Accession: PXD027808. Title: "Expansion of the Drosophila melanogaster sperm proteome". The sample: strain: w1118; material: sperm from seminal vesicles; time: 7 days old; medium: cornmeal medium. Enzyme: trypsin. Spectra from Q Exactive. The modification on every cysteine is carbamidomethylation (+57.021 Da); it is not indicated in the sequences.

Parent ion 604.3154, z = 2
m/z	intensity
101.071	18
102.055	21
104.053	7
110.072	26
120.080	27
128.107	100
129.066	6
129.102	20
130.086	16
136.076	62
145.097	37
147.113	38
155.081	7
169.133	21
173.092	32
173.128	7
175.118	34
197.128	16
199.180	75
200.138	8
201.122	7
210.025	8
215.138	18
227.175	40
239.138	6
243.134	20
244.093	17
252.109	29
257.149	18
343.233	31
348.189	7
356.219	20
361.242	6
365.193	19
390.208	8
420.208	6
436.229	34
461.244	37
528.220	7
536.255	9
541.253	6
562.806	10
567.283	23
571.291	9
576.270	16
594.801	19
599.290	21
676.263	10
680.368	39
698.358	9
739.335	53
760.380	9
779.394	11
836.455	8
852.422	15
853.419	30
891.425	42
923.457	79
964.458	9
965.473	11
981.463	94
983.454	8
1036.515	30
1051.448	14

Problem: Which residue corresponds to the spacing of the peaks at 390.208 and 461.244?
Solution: Here the gap is 71.036, a match for alanine (A) with its residue mass of 71.037.

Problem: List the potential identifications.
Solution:
- IIEIYDASQR	0.90

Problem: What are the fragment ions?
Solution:
175.118	y1
390.208	y3
461.244	y4
576.270	y5
739.335	y6
852.422	y7
981.463	y8
227.175	b2
356.219	b3
199.180	a2
101.071	immonium Q
102.055	immonium E
136.076	immonium Y